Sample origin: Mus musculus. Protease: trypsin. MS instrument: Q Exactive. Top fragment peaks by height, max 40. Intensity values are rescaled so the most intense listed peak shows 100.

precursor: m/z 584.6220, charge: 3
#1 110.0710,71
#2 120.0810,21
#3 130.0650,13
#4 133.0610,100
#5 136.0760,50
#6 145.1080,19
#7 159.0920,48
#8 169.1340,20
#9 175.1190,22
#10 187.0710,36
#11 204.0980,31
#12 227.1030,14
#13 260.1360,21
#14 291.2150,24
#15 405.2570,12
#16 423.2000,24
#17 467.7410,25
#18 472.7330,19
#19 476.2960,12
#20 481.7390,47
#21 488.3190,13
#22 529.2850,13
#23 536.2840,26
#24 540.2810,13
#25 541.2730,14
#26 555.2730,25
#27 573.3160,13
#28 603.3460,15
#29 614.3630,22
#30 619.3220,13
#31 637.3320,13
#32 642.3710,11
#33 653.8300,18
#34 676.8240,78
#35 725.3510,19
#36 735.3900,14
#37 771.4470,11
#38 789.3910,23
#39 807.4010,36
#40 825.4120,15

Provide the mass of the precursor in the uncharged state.
(m/z − 1.00728) × 3 = 1750.844 Da.

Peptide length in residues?
Number of residues: 14.

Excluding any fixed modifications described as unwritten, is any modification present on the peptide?
Reportable modification: yes; an iTRAQ 4-plex tag on the N-terminus.

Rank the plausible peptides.
[iTRAQ4plex]-DYITSTHFWGPVAN
Assignment confidence: high, 99%
Other possibilities: none found

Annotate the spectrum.
imm H (110.0710) | imm F (120.0810) | y1 (133.0610) | imm Y (136.0760) | cleaved tag (145.1080) | imm W (159.0920) | y2-NH3 (187.0710) | y2 (204.0980) | b1 (260.1360) | b2 (423.2000) | b7-H2O^2+ (472.7330) | b7^2+ (481.7390) | b3 (536.2840) | b8^2+ (555.2730) | b4-H2O (619.3220) | b4 (637.3320) | b10^2+ (676.8240) | b11^2+ (725.3510) | b6-H2O (807.4010) | b6 (825.4120)

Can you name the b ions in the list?
b1, b2, b3, b4, b6, b7, b8, b10 and b11.

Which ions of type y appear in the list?
y1 and y2.

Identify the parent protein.
Mitochondrial pyruvate carrier (Gm4984, A0ABJ3HKL2), residues 22 to 35.

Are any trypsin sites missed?
Count: 0.